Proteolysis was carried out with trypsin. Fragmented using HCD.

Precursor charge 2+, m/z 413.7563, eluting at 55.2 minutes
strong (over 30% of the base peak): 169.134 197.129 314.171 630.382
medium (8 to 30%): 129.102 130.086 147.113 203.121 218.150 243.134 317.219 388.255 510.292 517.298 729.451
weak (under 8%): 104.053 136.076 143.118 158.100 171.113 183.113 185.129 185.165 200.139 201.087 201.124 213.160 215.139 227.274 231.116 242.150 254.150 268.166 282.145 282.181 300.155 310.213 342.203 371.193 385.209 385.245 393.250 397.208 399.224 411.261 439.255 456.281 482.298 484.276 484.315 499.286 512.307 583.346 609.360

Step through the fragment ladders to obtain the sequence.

Precursor: m/z 413.7563; charge: 2+; neutral mass: 825.498 Da.

y ladder from the C-terminus, baseline water + proton = 19.018:
y1 147.113: +128.095 = K
y2 218.150: +71.037 = A
y3 317.219: +99.069 = V
y4 388.255: +71.036 = A
y5 517.298: +129.043 = E
y6 630.382: +113.084 = L/I
y7 729.451: +99.069 = V
MH+ - last y ion: 97.05 = P

b series read N-terminus first; origin at a proton (1.007):
b2 197.129: +196.122 = a gap consistent with P + V
b3 310.213: +113.084 = L/I
b4 439.255: +129.042 = E
b5 510.292: +71.037 = A
b6 609.360: +99.068 = V
The gap from the last b ion to the whole peptide (MH+, less water) is 199.13, which corresponds to a gap consistent with A + K

Record: peptide PVLEAVAK, matched; mass 825.496 Da, calculated. The masses do not tell L from I, so that choice is not read from the ladders.

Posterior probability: 0.99
Labelled peaks: 129.102 y1-18 | 130.086 y1-17 | 143.118 AV-28 internal | 147.113 y1 | 169.134 a2 | 171.113 AV internal | 185.165 VL-28 internal | 197.129 b2 | 200.139 y2-18 | 201.087 EA internal | 201.124 y2-17 | 213.160 VL internal | 215.139 LE-28 internal | 218.150 y2 | 242.150 AVA internal | 243.134 LE internal | 282.145 EAV-18 internal | 300.155 EAV internal | 310.213 b3 | 314.171 LEA internal | 317.219 y3 | 342.203 VLE internal | 371.193 EAVA internal | 388.255 y4 | 411.261 a4 | 439.255 b4 | 482.298 a5 | 499.286 y5-18 | 510.292 b5 | 517.298 y5 | 609.360 b6 | 630.382 y6 | 729.451 y7